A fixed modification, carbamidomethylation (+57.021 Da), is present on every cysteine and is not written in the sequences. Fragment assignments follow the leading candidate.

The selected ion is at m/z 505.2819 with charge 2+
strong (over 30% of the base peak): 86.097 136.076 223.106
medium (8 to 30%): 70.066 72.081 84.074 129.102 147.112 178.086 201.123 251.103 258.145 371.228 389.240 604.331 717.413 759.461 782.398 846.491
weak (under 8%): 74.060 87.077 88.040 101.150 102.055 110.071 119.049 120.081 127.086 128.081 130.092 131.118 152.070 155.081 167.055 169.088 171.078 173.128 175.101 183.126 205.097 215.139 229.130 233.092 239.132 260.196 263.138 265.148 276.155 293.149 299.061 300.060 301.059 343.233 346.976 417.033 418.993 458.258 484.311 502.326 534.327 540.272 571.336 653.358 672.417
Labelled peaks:
- y1 +K, 147.11
- y2 +E, 276.16
- y3 +I, 389.24
- y4 +L, 502.33
- y7 +SGL, 759.46
- y8 +S, 846.49
- b2 +YS, 251.10
- y1-18, 129.10
- y2-18, 258.15
- y3-18, 371.23
- y4-18, 484.31
- b2-18, 233.09
- a2, 223.11
- imm L/I, 86.10
- imm E, 102.06
- imm Y, 136.08
Likeliest peptide: YSSGLLIEK
ID confidence: confident
Chemical formula: C46H76N10O15; Monoisotopic mass: 1008.5492 Da; Precursor error: +0.1 ppm; Intensity explained: 55%; Backbone bonds with an ion: 6 of 8; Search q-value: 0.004; From protein: Mucin-2 (Muc2, Q80Z19); Species: Mus musculus; Neutral mass: 1008.549 Da

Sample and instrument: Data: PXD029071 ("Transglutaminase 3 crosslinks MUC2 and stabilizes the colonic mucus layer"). The sample is from Mus musculus. Recorded for this sample: strain: C57BL/6N; material: colonic mucus, MUC2 gel band; genotype: wild type. Peptides were generated by digestion with trypsin. Measurements were performed with Q Exactive HF as the instrument.